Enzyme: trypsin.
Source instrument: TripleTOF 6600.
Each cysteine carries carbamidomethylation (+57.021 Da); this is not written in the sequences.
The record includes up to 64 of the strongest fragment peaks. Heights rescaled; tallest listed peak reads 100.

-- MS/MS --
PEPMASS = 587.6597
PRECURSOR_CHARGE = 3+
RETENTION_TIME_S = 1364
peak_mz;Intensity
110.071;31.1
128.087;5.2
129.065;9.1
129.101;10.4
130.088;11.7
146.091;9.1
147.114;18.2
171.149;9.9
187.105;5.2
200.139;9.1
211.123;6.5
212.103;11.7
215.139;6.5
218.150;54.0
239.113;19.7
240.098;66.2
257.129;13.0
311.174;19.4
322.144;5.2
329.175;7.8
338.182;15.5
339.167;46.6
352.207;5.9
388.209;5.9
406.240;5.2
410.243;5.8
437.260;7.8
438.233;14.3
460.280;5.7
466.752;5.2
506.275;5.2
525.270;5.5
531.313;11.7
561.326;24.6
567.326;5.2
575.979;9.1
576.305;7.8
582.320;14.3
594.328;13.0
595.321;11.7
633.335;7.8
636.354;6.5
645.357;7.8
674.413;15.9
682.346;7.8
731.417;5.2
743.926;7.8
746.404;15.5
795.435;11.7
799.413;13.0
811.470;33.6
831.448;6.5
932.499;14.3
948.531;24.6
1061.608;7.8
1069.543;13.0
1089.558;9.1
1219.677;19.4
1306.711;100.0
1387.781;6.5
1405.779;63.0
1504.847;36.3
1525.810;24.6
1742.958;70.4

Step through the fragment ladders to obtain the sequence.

With m/z 587.6597 and charge 3+, the precursor has a neutral mass of 1759.957 Da.

With water plus a proton (19.018) as the starting point, the y ladder from the C-terminus reads:
y1 147.114: +128.096 = K
y2 218.150: +71.036 = A
y4 460.280: +242.130 = tentatively E + L/I, or K + N, order unknown
y5 561.326: +101.046 = T
y6 674.413: +113.087 = L/I
y7 811.470: +137.057 = H
y8 948.531: +137.061 = H
y9 1061.608: +113.077 = L/I
y11 1219.677: +158.069 = tentatively A + S, or G + T, order unknown
y12 1306.711: +87.034 = S
y13 1405.779: +99.068 = V
y14 1504.847: +99.068 = V
Mass difference, last y ion to MH+: 256.12 = a gap consistent with Q + Q

What the steps support is <gap 256.12>VVS<gap 158.069>LHHLT<gap 242.130>AK; they leave the rest open. Any L could be I.

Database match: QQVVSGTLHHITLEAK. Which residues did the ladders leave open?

QQ accounts for the 256.12 gap (calc. 256.117).
GT accounts for the 158.069 gap (calc. 158.069).
LE accounts for the 242.130 gap (calc. 242.127).
Whole peptide: calculated 1759.958 Da, measured 1759.957.

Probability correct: 99%
Ions assigned:
1306.711  y12
240.098  b2-17
1405.779  y13
218.150  y2
339.167  b3-17
1504.847  y14
811.470  y7
110.071  H immonium
561.326  y5
948.531  y8
1525.810  b14-18
239.113  b2-18
1219.677  y11
147.114  y1
674.413  y6
338.182  b3-18
438.233  b4-17
932.499  b9-18
257.129  b2
799.413  b15-17^2
1069.543  b10-18
130.088  y1-17
531.313  y9^2
795.435  b8-18
129.101  y1-18
200.139  y2-18
645.357  y12-17^2
682.346  b7-18
743.926  y14-18^2
1061.608  y9
215.139  internal TL
1387.781  y13-18
388.209  internal LHH
460.280  y4
525.270  b5-17
406.240  y7^2
466.752  b9-18^2